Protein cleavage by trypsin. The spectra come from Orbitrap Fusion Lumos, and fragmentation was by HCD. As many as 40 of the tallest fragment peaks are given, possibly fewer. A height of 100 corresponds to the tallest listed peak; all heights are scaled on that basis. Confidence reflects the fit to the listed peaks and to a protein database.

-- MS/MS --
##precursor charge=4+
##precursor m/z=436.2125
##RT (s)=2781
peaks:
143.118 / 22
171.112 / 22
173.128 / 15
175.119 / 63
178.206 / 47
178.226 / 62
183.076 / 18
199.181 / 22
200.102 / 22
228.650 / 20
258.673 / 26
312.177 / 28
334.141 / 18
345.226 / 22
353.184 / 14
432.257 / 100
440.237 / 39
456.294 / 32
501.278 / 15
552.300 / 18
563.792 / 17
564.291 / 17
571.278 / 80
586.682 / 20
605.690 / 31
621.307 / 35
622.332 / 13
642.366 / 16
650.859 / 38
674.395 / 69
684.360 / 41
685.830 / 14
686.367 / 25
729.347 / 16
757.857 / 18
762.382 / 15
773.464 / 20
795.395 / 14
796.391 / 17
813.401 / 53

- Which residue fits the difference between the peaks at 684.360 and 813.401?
  With a residue mass of 129.043, glutamate (E) matches the gap of 129.041.

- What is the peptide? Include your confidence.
  * LGGGSEDAK[GG]EIMQHR (99%)

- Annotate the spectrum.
  175.119 (y1); 312.177 (y2); 440.237 (y3); 571.278 (y4); 684.360 (y5); 813.401 (y6); 563.792 (y8++); 621.307 (y9++); 685.830 (y10++); 729.347 (y11++); 757.857 (y12++); 171.112 (b2); 795.395 (y6-H2O); 143.118 (a2); 564.291 (y8++ isotope)

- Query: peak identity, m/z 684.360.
  Peak at m/z 684.360, assigned y5: the last 5 residues (IMQHR), charge 1+.

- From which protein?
  RAC-alpha serine/threonine-protein kinase (AKT1, P31749), residues 392 to 406.

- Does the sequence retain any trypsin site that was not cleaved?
  The peptide contains none.